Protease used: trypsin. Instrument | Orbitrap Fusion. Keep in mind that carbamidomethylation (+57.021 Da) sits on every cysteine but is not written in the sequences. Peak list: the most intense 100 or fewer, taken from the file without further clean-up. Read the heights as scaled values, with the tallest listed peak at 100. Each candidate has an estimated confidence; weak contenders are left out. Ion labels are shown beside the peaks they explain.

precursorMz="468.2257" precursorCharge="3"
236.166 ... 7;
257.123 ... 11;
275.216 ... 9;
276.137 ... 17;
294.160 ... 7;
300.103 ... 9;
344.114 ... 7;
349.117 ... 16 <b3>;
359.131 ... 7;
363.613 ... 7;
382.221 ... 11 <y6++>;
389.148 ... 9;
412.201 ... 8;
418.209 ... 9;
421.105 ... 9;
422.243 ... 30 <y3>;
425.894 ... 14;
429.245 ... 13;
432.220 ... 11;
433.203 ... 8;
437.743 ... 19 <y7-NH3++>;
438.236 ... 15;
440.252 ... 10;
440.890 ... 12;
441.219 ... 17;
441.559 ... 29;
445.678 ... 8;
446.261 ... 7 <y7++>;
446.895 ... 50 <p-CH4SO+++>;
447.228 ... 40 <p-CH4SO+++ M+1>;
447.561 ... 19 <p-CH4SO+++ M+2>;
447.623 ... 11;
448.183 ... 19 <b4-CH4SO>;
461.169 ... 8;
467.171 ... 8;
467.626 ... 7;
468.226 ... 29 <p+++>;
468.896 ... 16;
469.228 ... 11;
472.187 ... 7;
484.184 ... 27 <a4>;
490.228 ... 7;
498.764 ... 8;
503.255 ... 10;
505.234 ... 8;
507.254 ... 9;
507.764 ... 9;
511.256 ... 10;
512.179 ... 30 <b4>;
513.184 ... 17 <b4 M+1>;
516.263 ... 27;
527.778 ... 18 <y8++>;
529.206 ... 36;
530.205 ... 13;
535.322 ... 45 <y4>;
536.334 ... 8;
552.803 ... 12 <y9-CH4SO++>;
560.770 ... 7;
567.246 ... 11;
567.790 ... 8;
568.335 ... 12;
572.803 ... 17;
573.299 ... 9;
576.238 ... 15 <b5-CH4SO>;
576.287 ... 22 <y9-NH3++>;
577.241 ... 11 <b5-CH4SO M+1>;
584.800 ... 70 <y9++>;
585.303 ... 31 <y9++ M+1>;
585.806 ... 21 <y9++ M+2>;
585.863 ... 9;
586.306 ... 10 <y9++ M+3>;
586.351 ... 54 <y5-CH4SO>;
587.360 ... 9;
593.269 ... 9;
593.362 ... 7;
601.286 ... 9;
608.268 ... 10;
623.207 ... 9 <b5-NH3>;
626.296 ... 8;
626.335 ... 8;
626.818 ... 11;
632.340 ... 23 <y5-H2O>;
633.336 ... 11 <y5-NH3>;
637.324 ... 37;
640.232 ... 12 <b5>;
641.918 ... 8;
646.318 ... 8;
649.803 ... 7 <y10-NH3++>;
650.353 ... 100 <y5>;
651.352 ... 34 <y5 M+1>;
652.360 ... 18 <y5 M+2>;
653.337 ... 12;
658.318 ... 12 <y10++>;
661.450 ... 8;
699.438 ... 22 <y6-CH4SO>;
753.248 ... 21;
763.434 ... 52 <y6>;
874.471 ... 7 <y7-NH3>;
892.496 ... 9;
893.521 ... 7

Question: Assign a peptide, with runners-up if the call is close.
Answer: SM(ox)NYQLDLM(ox)KK, 99%

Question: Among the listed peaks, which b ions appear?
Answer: b3, b4 and b5.

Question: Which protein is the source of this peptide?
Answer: tRNA (Cmo5U34)-methyltransferase (cmoA, A0AAC9D1T9, Flavobacterium anhuiense), residues 203 to 213 (other genes whose proteins hold it: 2).

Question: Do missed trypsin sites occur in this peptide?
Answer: Missed cleavage count: 1; located after K10.